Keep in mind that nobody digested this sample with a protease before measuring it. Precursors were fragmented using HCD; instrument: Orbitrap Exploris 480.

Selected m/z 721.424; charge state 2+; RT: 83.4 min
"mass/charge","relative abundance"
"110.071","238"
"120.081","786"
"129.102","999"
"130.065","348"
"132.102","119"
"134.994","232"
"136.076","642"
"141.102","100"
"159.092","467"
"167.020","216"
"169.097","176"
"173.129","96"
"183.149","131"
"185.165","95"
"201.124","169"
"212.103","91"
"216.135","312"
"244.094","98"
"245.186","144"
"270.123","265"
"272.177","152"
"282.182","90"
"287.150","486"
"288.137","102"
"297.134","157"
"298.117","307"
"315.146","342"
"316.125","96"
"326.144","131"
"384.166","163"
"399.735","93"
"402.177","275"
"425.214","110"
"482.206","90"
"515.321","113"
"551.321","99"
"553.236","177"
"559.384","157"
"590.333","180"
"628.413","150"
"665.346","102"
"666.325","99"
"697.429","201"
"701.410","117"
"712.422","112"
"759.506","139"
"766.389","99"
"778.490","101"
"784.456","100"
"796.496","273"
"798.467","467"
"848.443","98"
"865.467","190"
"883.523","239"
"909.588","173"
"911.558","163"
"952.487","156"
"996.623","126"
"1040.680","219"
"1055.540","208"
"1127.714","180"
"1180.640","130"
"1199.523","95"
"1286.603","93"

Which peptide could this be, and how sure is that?
1. QWSPALTVSKVLL (secure)

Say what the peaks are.
y1: 132.102
y2: 245.186
y5: 559.384
y7: 759.506
y10: 1040.680
y11: 1127.714
b2: 315.146
b3: 402.177
b2-H2O: 297.134
b2-NH3: 298.117
b3-H2O: 384.166
b4-NH3: 482.206
b5-NH3: 553.236
b6-H2O: 665.346
b6-NH3: 666.325
b7-H2O: 766.389
b8-H2O: 865.467
b9-H2O: 952.487
b11-NH3: 1180.640
b11-H2O²⁺: 590.333
a2: 287.150
p-H2O²⁺: 712.422
PAL internal: 282.182
imm(W): 159.092

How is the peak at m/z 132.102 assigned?
m/z 132.102, ion y1, the last residue (L), charge 1+.

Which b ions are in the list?
b2 and b3.